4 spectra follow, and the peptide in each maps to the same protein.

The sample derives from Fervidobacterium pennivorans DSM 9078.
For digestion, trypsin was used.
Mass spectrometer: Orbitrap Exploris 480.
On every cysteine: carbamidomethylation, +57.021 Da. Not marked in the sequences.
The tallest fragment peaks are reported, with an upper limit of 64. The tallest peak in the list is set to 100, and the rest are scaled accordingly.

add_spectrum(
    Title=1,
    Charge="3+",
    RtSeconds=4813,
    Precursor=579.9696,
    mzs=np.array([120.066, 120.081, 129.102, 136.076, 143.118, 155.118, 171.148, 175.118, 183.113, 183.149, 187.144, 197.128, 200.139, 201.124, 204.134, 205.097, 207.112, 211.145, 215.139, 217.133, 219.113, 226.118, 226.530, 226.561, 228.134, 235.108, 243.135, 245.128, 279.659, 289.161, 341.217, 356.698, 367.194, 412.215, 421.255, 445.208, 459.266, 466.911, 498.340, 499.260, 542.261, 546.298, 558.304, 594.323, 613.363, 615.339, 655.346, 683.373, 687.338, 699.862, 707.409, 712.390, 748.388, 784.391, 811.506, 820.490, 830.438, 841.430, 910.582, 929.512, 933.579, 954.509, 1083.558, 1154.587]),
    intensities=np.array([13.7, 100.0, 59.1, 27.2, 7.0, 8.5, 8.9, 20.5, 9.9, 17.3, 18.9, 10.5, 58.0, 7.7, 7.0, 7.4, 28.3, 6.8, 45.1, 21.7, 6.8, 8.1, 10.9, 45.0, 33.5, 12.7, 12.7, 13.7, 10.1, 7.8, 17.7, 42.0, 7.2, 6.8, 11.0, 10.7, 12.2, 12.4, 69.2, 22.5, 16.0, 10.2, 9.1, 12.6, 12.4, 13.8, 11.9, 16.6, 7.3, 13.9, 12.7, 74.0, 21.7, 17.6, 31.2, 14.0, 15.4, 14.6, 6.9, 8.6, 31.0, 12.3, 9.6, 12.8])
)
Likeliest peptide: ELPPFAELEPGHFVR (99%)
Interpreted peaks:
m/z 120.081: imm F
m/z 175.118: y1
m/z 215.139: a2
m/z 243.135: b2
m/z 279.659: y4^2+
m/z 356.698: y6^2+
m/z 412.215: y7-H2O^2+
m/z 421.255: y3
m/z 445.208: PFAE internal
m/z 466.911: y12^3+
m/z 499.260: y13^3+
m/z 542.261: PPFAE internal
m/z 615.339: y5
m/z 655.346: b6
m/z 687.338: PFAELE internal
m/z 699.862: y12^2+
m/z 712.390: y6
m/z 748.388: y13^2+
m/z 784.391: b7
m/z 841.430: y7
m/z 954.509: y8
m/z 1083.558: y9
m/z 1154.587: y10

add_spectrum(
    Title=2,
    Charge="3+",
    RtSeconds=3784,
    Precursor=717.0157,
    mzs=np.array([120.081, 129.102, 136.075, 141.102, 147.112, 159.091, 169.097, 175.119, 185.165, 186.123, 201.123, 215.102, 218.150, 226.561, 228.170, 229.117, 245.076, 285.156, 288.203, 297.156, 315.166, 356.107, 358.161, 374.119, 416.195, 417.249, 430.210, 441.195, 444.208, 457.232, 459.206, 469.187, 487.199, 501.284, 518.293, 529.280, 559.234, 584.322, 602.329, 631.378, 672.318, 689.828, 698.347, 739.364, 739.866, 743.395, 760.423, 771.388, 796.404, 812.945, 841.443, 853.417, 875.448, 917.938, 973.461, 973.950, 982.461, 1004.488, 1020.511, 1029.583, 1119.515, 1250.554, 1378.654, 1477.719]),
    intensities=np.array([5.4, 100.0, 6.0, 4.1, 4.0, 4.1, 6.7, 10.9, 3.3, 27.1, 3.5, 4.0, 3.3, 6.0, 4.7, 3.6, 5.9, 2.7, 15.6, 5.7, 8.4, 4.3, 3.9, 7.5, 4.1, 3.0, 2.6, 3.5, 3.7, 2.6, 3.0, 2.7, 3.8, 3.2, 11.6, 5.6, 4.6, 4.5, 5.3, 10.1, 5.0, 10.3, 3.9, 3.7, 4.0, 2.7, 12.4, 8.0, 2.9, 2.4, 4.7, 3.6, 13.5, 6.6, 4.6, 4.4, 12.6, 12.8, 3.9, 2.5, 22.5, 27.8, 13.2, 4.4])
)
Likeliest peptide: GKEEDIVKMDEDELTEIR (99%)
Interpreted peaks:
m/z 169.097: b2-NH3
m/z 175.119: y1
m/z 186.123: b2
m/z 201.123: DI-CO internal
m/z 228.170: VK internal
m/z 229.117: DI internal
m/z 245.076: ED internal
m/z 288.203: y2
m/z 297.156: b3-H2O
m/z 315.166: b3
m/z 356.107: EED-H2O internal
m/z 358.161: EDI internal
m/z 374.119: EED internal
m/z 417.249: y3
m/z 444.208: b4
m/z 457.232: EDIV internal
m/z 459.206: DELT internal
m/z 487.199: EEDI internal
m/z 518.293: y4
m/z 559.234: b5
m/z 631.378: y5
m/z 672.318: b6
m/z 689.828: y11^2+
m/z 739.364: y12^2+
m/z 739.866: y12^2+ isotope
m/z 743.395: y6-NH3
m/z 760.423: y6
m/z 771.388: b7
m/z 853.417: y14^2+
m/z 875.448: y7
m/z 917.938: y15^2+
m/z 973.461: y16-H2O^2+
m/z 973.950: y16-NH3^2+
m/z 982.461: y16^2+
m/z 1004.488: y8
m/z 1119.515: y9
m/z 1250.554: y10
m/z 1378.654: y11
m/z 1477.719: y12

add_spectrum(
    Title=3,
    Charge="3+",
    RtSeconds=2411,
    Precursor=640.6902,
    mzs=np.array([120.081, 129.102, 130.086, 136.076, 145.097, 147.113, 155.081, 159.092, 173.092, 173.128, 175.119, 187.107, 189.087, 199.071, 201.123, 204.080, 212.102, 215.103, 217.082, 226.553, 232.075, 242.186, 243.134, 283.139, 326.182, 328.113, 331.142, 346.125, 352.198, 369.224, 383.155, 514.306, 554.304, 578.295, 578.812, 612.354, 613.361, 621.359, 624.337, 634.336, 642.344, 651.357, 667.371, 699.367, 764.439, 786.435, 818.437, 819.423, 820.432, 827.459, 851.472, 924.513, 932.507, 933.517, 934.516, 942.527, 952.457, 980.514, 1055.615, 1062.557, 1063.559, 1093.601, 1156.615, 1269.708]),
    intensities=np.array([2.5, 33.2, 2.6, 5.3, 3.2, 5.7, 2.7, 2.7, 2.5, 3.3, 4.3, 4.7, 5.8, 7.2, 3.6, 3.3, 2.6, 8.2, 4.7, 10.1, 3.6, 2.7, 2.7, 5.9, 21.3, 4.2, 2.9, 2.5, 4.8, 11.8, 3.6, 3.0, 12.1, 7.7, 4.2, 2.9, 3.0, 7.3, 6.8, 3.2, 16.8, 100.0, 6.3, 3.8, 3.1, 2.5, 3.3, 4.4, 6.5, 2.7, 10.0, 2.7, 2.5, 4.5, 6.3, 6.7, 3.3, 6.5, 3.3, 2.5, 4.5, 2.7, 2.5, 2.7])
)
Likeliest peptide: VDIKQDKLESIPGQPPR (99%)
Interpreted peaks:
m/z 155.081: PG internal
m/z 173.128: SI-CO internal
m/z 175.119: y1
m/z 187.107: a2
m/z 189.087: ES-CO internal
m/z 199.071: ES-H2O internal
m/z 201.123: SI internal
m/z 215.103: b2
m/z 217.082: ES internal
m/z 242.186: IK internal
m/z 243.134: LE internal
m/z 283.139: PGQ internal
m/z 326.182: y6^2+
m/z 352.198: y3-NH3
m/z 369.224: y3
m/z 554.304: y5
m/z 578.812: b10^2+
m/z 634.336: y6-NH3
m/z 651.357: y6
m/z 699.367: b6
m/z 764.439: y7
m/z 827.459: b7
m/z 851.472: y8
m/z 980.514: y9
m/z 1093.601: y10
m/z 1156.615: b10
m/z 1269.708: b11

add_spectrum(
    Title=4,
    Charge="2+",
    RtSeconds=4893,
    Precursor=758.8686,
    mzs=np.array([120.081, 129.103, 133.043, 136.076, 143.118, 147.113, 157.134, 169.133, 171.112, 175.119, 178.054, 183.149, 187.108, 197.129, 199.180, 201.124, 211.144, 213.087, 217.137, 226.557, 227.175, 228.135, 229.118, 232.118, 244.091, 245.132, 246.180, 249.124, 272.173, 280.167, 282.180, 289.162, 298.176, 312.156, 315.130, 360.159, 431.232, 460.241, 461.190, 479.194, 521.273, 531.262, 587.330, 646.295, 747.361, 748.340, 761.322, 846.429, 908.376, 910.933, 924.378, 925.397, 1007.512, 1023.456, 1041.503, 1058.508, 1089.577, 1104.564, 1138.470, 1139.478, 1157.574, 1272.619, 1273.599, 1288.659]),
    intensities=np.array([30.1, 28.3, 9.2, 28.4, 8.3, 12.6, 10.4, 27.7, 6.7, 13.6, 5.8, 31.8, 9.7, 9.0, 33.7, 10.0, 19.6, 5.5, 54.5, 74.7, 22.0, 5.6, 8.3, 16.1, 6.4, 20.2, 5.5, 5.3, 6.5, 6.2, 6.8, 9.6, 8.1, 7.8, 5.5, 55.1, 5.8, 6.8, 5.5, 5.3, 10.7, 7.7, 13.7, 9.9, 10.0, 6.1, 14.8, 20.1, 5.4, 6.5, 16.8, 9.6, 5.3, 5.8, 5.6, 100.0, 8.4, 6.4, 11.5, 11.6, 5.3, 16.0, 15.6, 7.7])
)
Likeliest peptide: MIDVPDVCPFAPR (99%)
Interpreted peaks:
m/z 120.081: imm F
m/z 133.043: imm C(cam)
m/z 175.119: y1
m/z 217.137: a2
m/z 245.132: b2
m/z 272.173: y2
m/z 312.156: DVP internal
m/z 360.159: b3
m/z 587.330: y5
m/z 747.361: y6
m/z 846.429: y7
m/z 1058.508: y9
m/z 1157.574: y10
Looks chimeric with: EFEGM(+15.99)TPVLIDVYDQNDNR, 3+, precursor 757.68. Ions: y2 289.162, y6 761.322, y7 924.378, y8 1023.456, y9 1138.470

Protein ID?
Oligopeptide/dipeptide ABC transporter, ATP-binding protein (Ferpe_1835, H9UEE3).

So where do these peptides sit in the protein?
GKEEDIVKMDEDELTEIR (75-92), VDIKQDKLESIPGQPPR (265-281), MIDVPDVCPFAPR (282-294), ELPPFAELEPGHFVR (305-319).

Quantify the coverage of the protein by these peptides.
That is 63 of 333 residues, so 19%.